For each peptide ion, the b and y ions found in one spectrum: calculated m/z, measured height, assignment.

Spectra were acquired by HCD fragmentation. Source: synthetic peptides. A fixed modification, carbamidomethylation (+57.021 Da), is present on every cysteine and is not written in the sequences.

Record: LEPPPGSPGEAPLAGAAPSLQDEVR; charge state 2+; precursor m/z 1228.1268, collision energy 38
175.1190 = 27 (y1)
243.1339 = 5 (b2)
274.1874 = 29 (y2)
403.2299 = 46 (y3)
518.2569 = 12 (y4)
646.3155 = 9 (y5)
889.4576 = 9 (y18++)
943.4843 = 56 (y8)
1014.5214 = 23 (y9)
1058.5371 = 6 (y22++)
1085.5586 = 11 (y10)
1142.5801 = 44 (y11)
1213.6172 = 29 (y12)
1326.7012 = 9 (y13)
1423.7540 = 100 (y14)
1494.7911 = 35 (y15)
1623.8336 = 9 (y16)
1777.9080 = 11 (y18)

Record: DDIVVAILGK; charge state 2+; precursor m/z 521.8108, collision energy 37
147.1128 = 15 (y1)
204.1343 = 65 (y2)
231.0612 = 65 (b2)
317.2183 = 100 (y3)
344.1452 = 61 (b3)
430.3024 = 34 (y4)
443.2137 = 10 (b4)
501.3395 = 53 (y5)
542.2820 = 2 (b5)
600.4079 = 90 (y6)
613.3192 = 2 (b6)
699.4763 = 74 (y7)
812.5604 = 8 (y8)

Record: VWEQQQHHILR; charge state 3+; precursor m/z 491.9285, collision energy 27
175.1190 = 6 (y1)
269.6766 = 1 (y4++)
286.1550 = 18 (b2)
288.2030 = 5 (y2)
338.2061 = 2 (y5++)
401.2871 = 5 (y3)
415.1976 = 1 (b3)
466.2647 = 6 (y7++)
530.2939 = 12 (y8++)
538.3460 = 12 (y4)
594.8152 = 100 (y9++)
675.4049 = 7 (y5)
687.8549 = 79 (y10++)
803.4635 = 4 (y6)
931.5220 = 4 (y7)

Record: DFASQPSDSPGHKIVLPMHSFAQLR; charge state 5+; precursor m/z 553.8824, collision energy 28
175.1190 = 12 (y1)
263.1026 = 45 (b2)
334.1397 = 25 (b3)
421.1718 = 13 (b4)
429.7327 = 15 (y7++)
487.2987 = 9 (y4)
513.9658 = 4 (y13+++)
543.7793 = 30 (y9++)
549.2303 = 5 (b5)
600.3214 = 9 (y10++)
611.0102 = 33 (y16+++)
634.3671 = 32 (y5)
640.0209 = 21 (y17+++)
678.3632 = 49 (y18+++)
706.3976 = 10 (y12++)
707.3738 = 38 (y19+++)
721.3992 = 26 (y6)
739.7247 = 100 (y20+++)
770.4451 = 6 (y13++)
858.4581 = 10 (y7)
916.0116 = 7 (y16++)
1086.5513 = 9 (y9)

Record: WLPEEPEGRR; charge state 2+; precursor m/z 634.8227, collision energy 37
175.1190 = 32 (y1)
300.1707 = 6 (b2)
307.6721 = 14 (y5++)
372.1934 = 13 (y6++)
388.2415 = 9 (y3)
436.7147 = 3 (y7++)
485.2411 = 100 (y8++)
541.7831 = 13 (y9++)
614.3369 = 18 (y5)
655.3086 = 1 (b5)
743.3795 = 5 (y6)
969.4749 = 27 (y8)
1094.5265 = 1 (b9)